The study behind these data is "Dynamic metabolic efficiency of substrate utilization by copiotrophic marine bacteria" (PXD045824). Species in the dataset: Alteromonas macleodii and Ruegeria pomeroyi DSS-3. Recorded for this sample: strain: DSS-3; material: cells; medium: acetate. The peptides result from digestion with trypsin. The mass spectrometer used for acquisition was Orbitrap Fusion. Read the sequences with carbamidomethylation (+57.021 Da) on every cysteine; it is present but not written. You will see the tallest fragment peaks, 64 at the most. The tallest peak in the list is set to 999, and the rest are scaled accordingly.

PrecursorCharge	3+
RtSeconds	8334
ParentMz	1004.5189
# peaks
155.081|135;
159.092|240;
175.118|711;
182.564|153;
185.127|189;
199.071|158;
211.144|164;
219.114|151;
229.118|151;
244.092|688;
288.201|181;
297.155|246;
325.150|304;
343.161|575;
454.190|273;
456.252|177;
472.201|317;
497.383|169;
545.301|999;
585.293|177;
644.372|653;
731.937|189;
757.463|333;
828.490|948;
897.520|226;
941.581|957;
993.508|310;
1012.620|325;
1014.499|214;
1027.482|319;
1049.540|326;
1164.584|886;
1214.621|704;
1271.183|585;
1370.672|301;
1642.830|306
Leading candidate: ENVELVTEIARDPMDADTALALVGLAER, 0.99
PTMs: none
Chemical formula: C128H215N35O46S
Mass error: +2.2 ppm
Intensity explained: 70%
Cleavages seen: 14 of 27
Protein match: ABC transporter, ATP-binding protein (SPO1495, Q5LTB9)
Protein positions: 106-133
Precursor neutral mass: 3010.535 Da
Fragment matches:
175.118,y1
185.127,int. IA
229.118,int. VE
244.092,b2
325.150,b3-18
343.161,b3
454.190,b4-18
456.252,int. IARD
472.201,b4
545.301,y5
585.293,b5
644.372,y6
757.463,y7
828.490,y8
941.581,y9
1012.620,y10
1027.482,b19-17^2
1049.540,y20^2
1164.584,y22^2
1642.830,y16